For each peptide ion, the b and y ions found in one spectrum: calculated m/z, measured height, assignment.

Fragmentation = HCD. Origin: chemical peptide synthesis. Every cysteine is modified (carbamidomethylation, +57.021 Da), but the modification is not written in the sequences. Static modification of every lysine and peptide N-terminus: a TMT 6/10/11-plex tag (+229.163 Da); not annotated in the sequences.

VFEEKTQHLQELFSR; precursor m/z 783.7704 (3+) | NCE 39
- 175.119|100% y1
- 262.151|23% y2
- 329.239|78% b1
- 390.206|3% y6++
- 409.219|21% y3
- 476.307|40% b2
- 522.303|62% y4
- 546.329|29% b5++
- 596.853|31% b6++
- 605.350|56% b3
- 651.346|31% y5
- 660.882|97% b7++
- 729.411|54% b8++
- 734.392|39% b4
- 779.405|48% y6
- 785.953|13% b9++
- 808.460|14% y11++
- 849.983|13% b10++
- 872.981|6% y12++
- 892.489|56% y7
- 914.504|11% b11++
- 1011.036|16% y14++
- 1029.548|46% y8
- 1088.096|10% b14++
- 1091.650|7% b5
- 1157.606|18% y9
- 1258.654|32% y10

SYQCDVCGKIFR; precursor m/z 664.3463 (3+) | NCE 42
- 175.119|100% y1
- 317.202|77% b1
- 322.187|23% y2
- 425.279|8% y5++
- 435.271|16% y3
- 480.266|67% b2
- 505.294|11% y6++
- 554.829|58% y7++
- 608.324|55% b3
- 612.342|4% y8++
- 756.387|5% y10++
- 768.355|9% b4
- 778.884|7% b9++
- 837.918|3% y11++
- 849.551|7% y5
- 883.382|65% b5
- 908.960|6% b11++
- 982.450|8% b6
- 1009.581|10% y6
- 1108.650|5% y7
- 1142.481|3% b7
- 1223.677|3% y8
- 1383.707|3% y9

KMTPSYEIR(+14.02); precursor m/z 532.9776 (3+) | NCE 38
- 189.135|57% y1
- 294.218|19% b1++
- 302.219|100% y2
- 359.738|24% b2++
- 389.708|4% y6++
- 410.262|48% b3++
- 431.261|2% y3
- 458.788|1% b4++
- 502.304|38% b5++
- 583.836|34% b6++
- 587.428|6% b1
- 594.325|4% y4
- 648.357|90% b7++
- 681.357|9% y5
- 704.899|8% b8++
- 718.469|3% b2
- 778.409|44% y6
- 819.516|4% b3
- 879.457|7% y7
- 1003.601|1% b5
- 1010.498|9% y8
- 1295.707|2% b7

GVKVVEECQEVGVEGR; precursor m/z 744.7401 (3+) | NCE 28
- 175.119|6% y1
- 232.140|24% y2
- 361.183|4% y3
- 372.263|2% b3++
- 386.260|2% b2
- 421.797|10% b4++
- 460.251|2% y4
- 471.331|17% b5++
- 517.273|7% y5
- 535.852|23% b6++
- 600.374|15% b7++
- 616.341|14% y6
- 680.389|10% b8++
- 744.418|100% b9++
- 808.940|28% b10++
- 858.474|8% b11++
- 873.442|4% y8
- 886.984|11% b12++
- 936.519|5% b13++
- 1001.040|10% b14++
- 1029.551|2% b15++
- 1033.473|3% y9
- 1162.516|3% y10
- 1291.558|3% y11

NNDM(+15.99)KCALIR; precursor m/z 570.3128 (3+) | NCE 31
- 175.119|87% y1
- 288.203|4% y2
- 344.213|9% b1
- 472.324|4% y4
- 495.310|11% y6++
- 539.292|14% b5++
- 568.828|80% y7++
- 573.283|100% b3
- 619.307|10% b6++
- 626.341|3% y8++
- 632.355|7% y5
- 654.826|30% b7++
- 711.368|53% b8++
- 767.910|49% b9++

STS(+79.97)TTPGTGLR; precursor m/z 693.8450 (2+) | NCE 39
- 175.119|100% y1
- 288.203|7% y2
- 317.202|47% b1
- 418.250|23% b2
- 446.272|5% y4
- 503.294|5% y5
- 600.346|87% y6
- 701.394|15% y7
- 787.344|4% b5
- 802.442|24% y8

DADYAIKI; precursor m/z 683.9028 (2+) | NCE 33
- 345.197|33% b1
- 416.234|14% b2
- 489.360|39% y2
- 531.261|100% b3
- 602.444|21% y3
- 618.355|59% b7++
- 673.481|18% y4
- 694.325|21% b4
- 765.362|33% b5
- 836.544|59% y5
- 878.446|26% b6
- 951.571|8% y6
- 1022.608|15% y7

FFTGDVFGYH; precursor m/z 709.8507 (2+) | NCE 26
- 156.077|100% y1
- 319.140|16% y2
- 376.162|21% y3
- 377.239|6% b1
- 523.230|12% y4
- 524.307|5% b2
- 622.298|16% y5
- 625.355|3% b3
- 797.403|36% b5
- 896.472|28% b6
- 1043.540|23% b7
- 1100.561|40% b8
- 1263.625|64% b9

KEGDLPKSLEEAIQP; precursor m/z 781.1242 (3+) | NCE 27
- 116.071|83% y1
- 244.129|33% y2
- 357.213|4% y3
- 358.739|8% b2++
- 444.763|67% b4++
- 501.305|12% b5++
- 728.461|17% b7++
- 771.977|4% b8++
- 888.519|12% b4
- 893.040|8% b10++
- 957.561|17% b11++
- 993.080|58% b12++
- 1049.622|100% b13++
- 1113.651|42% b14++

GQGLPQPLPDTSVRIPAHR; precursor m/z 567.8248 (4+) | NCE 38
- 175.119|15% y1
- 287.192|1% b1
- 415.250|6% b2
- 416.898|2% y11+++
- 468.280|1% y8++
- 472.272|50% b3
- 480.268|6% y4
- 518.804|28% y9++
- 576.318|3% y10++
- 585.356|72% b4
- 593.352|2% y5
- 624.844|50% y11++
- 681.386|7% y12++
- 682.409|3% b5
- 729.912|100% y13++
- 793.942|2% y14++
- 810.467|11% b6
- 842.468|8% y15++

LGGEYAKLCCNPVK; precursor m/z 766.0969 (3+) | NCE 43
- 286.702|2% y3++
- 343.254|31% b1
- 376.276|100% y1
- 400.276|12% b2
- 457.297|13% b3
- 475.344|14% y2
- 572.397|66% y3
- 586.340|36% b4
- 589.353|22% b7++
- 645.895|7% b8++
- 686.440|10% y4
- 725.910|6% b9++
- 749.403|24% b5
- 820.440|18% b6
- 846.471|6% y5
- 862.947|8% b11++
- 977.518|2% y13++
- 1006.501|7% y6
- 1119.585|4% y7
- 1177.698|2% b7

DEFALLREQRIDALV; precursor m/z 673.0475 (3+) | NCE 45
- 118.086|12% y1
- 231.170|14% y2
- 345.197|43% b1
- 474.240|77% b2
- 537.811|14% b7++
- 602.332|19% b8++
- 606.857|1% y10++
- 621.308|76% b3
- 666.361|31% b9++
- 692.345|100% b4
- 744.412|5% b10++
- 772.451|4% y13++
- 800.954|4% b11++
- 805.429|42% b5
- 814.478|16% y7
- 836.973|6% y14++
- 858.468|3% b12++
- 918.513|10% b6
- 943.521|6% y8
- 1331.716|2% b9

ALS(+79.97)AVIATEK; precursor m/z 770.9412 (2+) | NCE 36
- 301.207|100% b1
- 376.276|60% y1
- 414.291|36% b2
- 505.318|20% y2
- 606.366|30% y3
- 677.403|35% y4
- 751.395|3% b5
- 790.487|22% y5
- 889.556|7% y6
- 960.593|7% y7

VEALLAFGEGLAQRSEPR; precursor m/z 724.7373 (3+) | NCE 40
- 175.119|25% y1
- 272.172|100% y2
- 329.239|12% b1
- 401.214|2% y3
- 458.281|18% b2
- 488.246|5% y4
- 507.278|11% y9++
- 529.318|31% b3
- 600.310|2% y11++
- 642.402|46% b4
- 673.844|2% y12++
- 709.363|3% y13++
- 755.486|28% b5
- 765.905|3% y14++
- 772.406|1% y6
- 822.447|3% y15++
- 842.983|3% b14++
- 857.965|7% y16++
- 886.499|3% b15++
- 922.487|8% y17++
- 951.020|15% b16++
- 973.592|4% b7
- 999.547|3% b17++
- 1013.549|3% y9
- 1030.613|3% b8
- 1159.656|3% b9
- 1199.613|3% y11
- 1216.677|3% b10
- 1346.681|2% y12
- 1417.718|2% y13
- 1643.886|1% y15
- 1714.923|1% y16